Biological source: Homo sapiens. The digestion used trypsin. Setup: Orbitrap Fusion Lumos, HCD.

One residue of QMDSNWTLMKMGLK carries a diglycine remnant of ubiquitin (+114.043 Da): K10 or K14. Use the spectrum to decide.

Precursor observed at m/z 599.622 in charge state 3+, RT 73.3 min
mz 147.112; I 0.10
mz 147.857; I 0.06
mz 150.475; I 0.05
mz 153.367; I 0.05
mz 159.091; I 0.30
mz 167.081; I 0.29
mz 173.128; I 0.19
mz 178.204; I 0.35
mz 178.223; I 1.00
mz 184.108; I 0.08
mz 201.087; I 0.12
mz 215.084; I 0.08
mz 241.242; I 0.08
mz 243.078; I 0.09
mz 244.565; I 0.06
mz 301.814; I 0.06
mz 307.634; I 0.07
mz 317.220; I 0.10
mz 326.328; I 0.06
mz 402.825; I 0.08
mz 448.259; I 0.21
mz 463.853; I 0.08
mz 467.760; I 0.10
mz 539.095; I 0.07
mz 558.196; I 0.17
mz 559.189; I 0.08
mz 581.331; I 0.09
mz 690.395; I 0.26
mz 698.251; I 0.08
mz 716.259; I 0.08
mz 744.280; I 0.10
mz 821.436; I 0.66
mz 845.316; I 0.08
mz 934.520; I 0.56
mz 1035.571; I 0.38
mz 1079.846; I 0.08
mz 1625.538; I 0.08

Result: site K10, QMDSNWTLMK[GG]MGLK. The fragment evidence, y1 at 147.112, y3 at 317.220 and y4 at 448.259, agrees with K10 but not with K14.

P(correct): 99%
Annotated peaks: 821.436 [y6] | 934.520 [y7] | 1035.571 [y8] | 159.091 [immonium W] | 690.395 [y5] | 448.259 [y4] | 558.196 [b5-H2O] | 744.280 [b6-H2O] | 317.220 [y3] | 467.760 [y7^2] | 147.112 [y1] | 243.078 [b2-NH3] | 845.316 [b7-H2O]